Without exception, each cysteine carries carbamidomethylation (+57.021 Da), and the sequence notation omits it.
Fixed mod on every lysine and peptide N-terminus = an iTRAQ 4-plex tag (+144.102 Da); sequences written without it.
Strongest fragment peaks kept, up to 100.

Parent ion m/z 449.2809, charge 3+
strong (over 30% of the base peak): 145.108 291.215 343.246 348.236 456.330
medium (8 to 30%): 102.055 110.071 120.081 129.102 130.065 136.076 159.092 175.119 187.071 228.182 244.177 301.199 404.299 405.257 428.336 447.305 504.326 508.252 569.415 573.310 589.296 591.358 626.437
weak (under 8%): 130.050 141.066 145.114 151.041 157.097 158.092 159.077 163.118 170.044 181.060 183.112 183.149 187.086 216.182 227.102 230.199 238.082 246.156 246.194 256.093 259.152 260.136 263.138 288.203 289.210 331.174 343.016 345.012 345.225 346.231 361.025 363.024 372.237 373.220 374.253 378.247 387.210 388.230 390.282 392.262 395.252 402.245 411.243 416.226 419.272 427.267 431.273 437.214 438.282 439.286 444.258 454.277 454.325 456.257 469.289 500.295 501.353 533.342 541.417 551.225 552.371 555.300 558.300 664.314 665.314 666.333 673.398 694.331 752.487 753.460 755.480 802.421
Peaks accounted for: y2+ = 348.24, y1+ = 291.22, b3+ = 456.33, b2+ = 343.25, cleaved tag = 145.11, y4+ = 504.33, b5+ = 626.44, y3+ = 447.31, a3+ = 428.34, immonium E = 102.06, b4+ = 569.42, y5+ = 591.36, b1+ = 244.18, int GV-CO = 129.10, int GE = 187.07, b6+ = 755.48, a1+ = 216.18, int GE-CO = 159.08, a4+ = 541.42, int GV = 157.10
Potential peptides:
1. VVLIGESGVGK - 0.99
PTMs: only the fixed ones
Theoretical neutral mass: 1344.8220 Da
Error: -0.9 ppm
Matched intensity: 51%
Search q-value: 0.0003
Protein: Ras-related protein Rab-25 (Rab25, Q9WTL2)
Measured neutral mass: 1344.821 Da
Order not fixed by the main ion series: none

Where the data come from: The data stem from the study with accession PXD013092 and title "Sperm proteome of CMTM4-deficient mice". The material is from Mus musculus. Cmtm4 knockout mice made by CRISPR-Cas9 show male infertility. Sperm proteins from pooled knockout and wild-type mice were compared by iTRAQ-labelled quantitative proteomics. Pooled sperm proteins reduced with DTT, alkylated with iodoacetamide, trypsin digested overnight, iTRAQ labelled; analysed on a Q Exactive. Sample details: material: sperm; itraq mix: Cmtm4 knockout and wild type. Proteins were cut into peptides with trypsin. The spectra were recorded on Q Exactive.